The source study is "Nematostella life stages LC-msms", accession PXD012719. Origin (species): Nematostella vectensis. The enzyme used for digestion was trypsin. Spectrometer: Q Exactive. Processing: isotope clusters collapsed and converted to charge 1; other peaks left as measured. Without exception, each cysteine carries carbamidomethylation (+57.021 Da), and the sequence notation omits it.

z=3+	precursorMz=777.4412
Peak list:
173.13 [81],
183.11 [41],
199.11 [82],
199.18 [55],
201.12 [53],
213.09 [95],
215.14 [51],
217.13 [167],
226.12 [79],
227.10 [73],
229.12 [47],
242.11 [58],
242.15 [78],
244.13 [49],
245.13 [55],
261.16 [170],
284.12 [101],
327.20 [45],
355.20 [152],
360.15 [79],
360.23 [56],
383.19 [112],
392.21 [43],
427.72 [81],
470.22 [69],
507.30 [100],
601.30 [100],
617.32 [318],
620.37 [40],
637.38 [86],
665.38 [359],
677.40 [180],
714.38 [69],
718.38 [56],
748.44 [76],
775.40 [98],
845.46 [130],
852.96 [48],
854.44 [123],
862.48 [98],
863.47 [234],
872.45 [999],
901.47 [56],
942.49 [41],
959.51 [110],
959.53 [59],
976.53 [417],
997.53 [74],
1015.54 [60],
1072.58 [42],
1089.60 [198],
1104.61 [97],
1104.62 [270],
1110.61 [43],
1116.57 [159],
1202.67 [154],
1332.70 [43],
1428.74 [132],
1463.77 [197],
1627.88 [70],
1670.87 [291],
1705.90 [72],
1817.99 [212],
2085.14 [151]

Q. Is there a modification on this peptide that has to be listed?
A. No modification to report.

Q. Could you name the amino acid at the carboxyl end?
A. Lysine [K].

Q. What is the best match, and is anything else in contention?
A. {"ATSILQGSGLSLLINNAGLFVNK": "near certain"}

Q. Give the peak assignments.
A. b3-H2O at 242.11, internal-AGL at 242.15, y2-NH3 at 244.13, y2 at 261.16, b4-H2O at 355.20, y3 at 360.23, y4 at 507.30, y5 at 620.37, y6 at 677.40, y7 at 748.44, y8-NH3 at 845.46, y8 at 862.48, y9-NH3 at 959.51, y9 at 976.53, b11-H2O at 997.53, b11 at 1015.54, y10-NH3 at 1072.58, y10 at 1089.60, b12-H2O at 1110.61, y11 at 1202.67